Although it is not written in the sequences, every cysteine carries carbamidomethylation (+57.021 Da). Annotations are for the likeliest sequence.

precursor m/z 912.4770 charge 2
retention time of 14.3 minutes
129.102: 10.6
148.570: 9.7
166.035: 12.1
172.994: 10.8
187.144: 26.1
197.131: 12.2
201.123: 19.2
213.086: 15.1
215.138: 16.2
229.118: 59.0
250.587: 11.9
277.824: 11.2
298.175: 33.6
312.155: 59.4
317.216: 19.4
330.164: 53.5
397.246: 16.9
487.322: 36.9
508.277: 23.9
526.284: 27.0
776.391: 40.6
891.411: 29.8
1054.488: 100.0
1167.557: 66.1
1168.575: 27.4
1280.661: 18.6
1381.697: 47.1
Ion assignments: 129.102 is y_1-H2O; 187.144 is int TI-CO; 201.123 is a_2; 215.138 is int TI; 229.118 is b_2; 312.155 is b_3-H2O; 317.216 is y_3; 330.164 is b_3; 487.322 is y_5; 526.284 is b_5-H2O; 776.391 is y_7; 891.411 is y_8; 1054.488 is y_9; 1167.557 is y_10; 1280.661 is y_11; 1381.697 is y_12
Proposed sequence: VETITIIYDCEGLGLK
Estimated probability: 99%
Modified residues: only the fixed ones
Chemical formula: C81H134N18O27S
Mass error: +0.4 ppm
Explained intensity: 77%
Cleavages seen: 10 of 15
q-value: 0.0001
Precursor neutral mass: 1822.939 Da

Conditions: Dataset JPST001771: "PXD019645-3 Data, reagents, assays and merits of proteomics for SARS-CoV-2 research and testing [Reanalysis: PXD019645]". Recorded for this sample: material: cells. Digestion was done with trypsin. Note that the instrument was Orbitrap Fusion Lumos.